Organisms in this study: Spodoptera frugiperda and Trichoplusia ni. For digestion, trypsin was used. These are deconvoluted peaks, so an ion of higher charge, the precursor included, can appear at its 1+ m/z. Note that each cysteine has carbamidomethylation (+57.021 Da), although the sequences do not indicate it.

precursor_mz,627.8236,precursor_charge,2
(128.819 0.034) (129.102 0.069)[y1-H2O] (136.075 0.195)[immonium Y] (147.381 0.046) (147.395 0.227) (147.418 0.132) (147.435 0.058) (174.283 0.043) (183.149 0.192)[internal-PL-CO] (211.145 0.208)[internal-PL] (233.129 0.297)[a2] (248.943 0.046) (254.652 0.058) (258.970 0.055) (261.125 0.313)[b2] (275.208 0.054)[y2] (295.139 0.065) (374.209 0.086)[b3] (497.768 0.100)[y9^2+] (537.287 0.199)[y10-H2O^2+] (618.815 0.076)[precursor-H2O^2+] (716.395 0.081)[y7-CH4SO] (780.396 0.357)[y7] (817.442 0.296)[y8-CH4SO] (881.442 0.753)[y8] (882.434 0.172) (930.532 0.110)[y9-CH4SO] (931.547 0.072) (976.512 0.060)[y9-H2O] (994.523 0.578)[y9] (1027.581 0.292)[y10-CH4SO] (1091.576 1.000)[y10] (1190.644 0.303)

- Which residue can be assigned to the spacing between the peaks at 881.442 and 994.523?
  With a residue mass of 113.084, leucine or isoleucine (L/I) matches the gap of 113.081.

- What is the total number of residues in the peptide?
  11 amino acid residues.

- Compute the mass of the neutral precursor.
  From (m/z − 1.00728) × 2 we get 1253.633 Da.

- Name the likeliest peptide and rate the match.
  YPLTSEAAM(ox)KK [0.99]

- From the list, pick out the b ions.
  b2 and b3.

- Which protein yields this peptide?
  Ribosomal protein L23A (LOC118267047, A0A0K2CTV1, Spodoptera frugiperda), residues 220 to 230; it is shared, with other genes numbering 1.